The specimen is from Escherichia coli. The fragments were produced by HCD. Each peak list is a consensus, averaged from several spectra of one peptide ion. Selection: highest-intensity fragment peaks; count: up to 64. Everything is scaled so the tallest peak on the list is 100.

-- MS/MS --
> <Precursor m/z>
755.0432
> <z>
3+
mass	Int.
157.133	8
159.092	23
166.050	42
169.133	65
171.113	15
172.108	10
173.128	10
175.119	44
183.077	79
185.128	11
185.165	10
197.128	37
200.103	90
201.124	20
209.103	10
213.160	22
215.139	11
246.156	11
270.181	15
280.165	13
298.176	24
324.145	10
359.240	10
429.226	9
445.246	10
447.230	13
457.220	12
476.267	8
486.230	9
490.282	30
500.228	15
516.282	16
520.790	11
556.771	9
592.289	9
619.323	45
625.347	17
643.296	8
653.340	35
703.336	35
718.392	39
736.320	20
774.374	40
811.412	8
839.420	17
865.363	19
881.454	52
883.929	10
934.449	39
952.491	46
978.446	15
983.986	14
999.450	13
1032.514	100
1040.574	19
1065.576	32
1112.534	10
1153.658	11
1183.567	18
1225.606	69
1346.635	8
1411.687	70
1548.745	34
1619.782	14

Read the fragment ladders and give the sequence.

Precursor (3+) at m/z 755.0432: neutral mass 2262.108 Da.

The y ions, taken from the C-terminus, build up from water plus a proton (19.018):
y1 175.119: +156.101 = R
y2 246.156: +71.037 = A
y3 359.240: +113.084 = L/I
y4 490.282: +131.042 = M
y5 619.323: +129.041 = E
y6 718.392: +99.069 = V
y7 881.454: +163.062 = Y
y8 952.491: +71.037 = A
y9 1065.576: +113.085 = L/I
y? 1225.606: +160.030 = maybe C + G; order not shown
y? 1411.687: +186.081 = W
y? 1548.745: +137.058 = H
y? 1619.782: +71.037 = A
Difference between MH+ and the last y ion: 643.33 = a gap, left open

Reading, N- to C-terminus: {643.33}AHW{160.030}LAYVEMLAR (unresolved stretches are given as masses). L is written for L/I.

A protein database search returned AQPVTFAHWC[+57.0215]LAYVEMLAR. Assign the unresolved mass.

643.33 Da is AQPVTF, whose residues add up to 643.333.
160.030 Da is C[+57.0215], whose residues add up to 160.031.
Total: 2262.108 Da calculated, 2262.108 Da from the precursor.

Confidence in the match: high, 99%
Peak identities: y1 at 175.119, y2 at 246.156, y3 at 359.240, y4 at 490.282, y5 at 619.323, y6 at 718.392, y7 at 881.454, y8 at 952.491, y9 at 1065.576, y10 at 1225.606, y11 at 1411.687, y12 at 1548.745, y13 at 1619.782, y14++ at 883.929, y15++ at 934.449, y16++ at 983.986, y17++ at 1032.514, b2 at 200.103, b2-NH3 at 183.077, a2 at 172.108, LA-CO internal at 157.133, PV-CO internal at 169.133, VT-CO internal at 173.128, LA internal at 185.128, PV internal at 197.128, VT internal at 201.124, AH internal at 209.103, PVT-H2O internal at 280.165, PVT internal at 298.176, HW internal at 324.145, PVTF internal at 445.246, TFAH internal at 457.220, PVTFA internal at 516.282, PVTFAH internal at 653.340, immonium W at 159.092